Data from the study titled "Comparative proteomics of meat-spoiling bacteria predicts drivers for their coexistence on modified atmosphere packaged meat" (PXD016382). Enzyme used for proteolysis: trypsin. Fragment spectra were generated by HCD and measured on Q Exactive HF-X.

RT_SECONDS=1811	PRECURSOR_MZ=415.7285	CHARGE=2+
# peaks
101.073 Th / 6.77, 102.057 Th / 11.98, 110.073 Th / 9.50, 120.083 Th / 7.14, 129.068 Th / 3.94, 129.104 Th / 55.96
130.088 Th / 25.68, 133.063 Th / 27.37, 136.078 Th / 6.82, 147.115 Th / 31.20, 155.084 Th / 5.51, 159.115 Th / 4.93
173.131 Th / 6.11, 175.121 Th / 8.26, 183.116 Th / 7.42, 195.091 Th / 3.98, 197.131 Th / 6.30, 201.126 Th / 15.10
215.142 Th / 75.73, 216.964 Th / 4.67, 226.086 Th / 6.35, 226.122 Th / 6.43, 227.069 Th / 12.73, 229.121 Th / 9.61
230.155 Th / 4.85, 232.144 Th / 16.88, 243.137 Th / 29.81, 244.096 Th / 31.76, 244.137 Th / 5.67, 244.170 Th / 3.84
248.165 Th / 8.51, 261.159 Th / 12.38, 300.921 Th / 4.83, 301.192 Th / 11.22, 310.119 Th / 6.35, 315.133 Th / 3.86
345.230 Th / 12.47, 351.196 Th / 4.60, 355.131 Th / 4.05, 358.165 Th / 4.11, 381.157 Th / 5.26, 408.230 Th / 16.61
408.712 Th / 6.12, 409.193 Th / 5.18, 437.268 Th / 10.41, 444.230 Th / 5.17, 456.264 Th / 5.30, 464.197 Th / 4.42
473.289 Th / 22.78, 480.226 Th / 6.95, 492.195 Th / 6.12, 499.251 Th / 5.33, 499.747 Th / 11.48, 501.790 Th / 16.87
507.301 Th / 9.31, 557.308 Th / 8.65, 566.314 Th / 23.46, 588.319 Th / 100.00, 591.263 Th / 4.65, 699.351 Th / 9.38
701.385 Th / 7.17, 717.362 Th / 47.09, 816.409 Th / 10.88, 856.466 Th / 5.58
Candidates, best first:
1) LEDQLGR, 0.99
Modifications: none
Mass error: +15.7 ppm
Share of listed intensity explained: 40%
Cleavages seen: 6 of 6
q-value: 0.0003
What each peak is:
| m/z | ion |
|---|---|
| 175.12 | y1 |
| 232.14 | y2 |
| 345.23 | y3 |
| 473.29 | y4 |
| 588.32 | y5 |
| 717.36 | y6 |
| 243.14 | b2 |
| 358.17 | b3 |
| 456.26 | y4-NH3 |
| 699.35 | y6-H2O |
| 215.14 | a2 |
| 101.07 | Q immonium |
| 102.06 | E immonium |
Likely interfering peptide: IDQADGHVFNK (3+, m/z 415.21): y1 147.12, b2 229.12, y2 261.16, y3 408.23, y4 507.30, y6 701.39, y7 816.41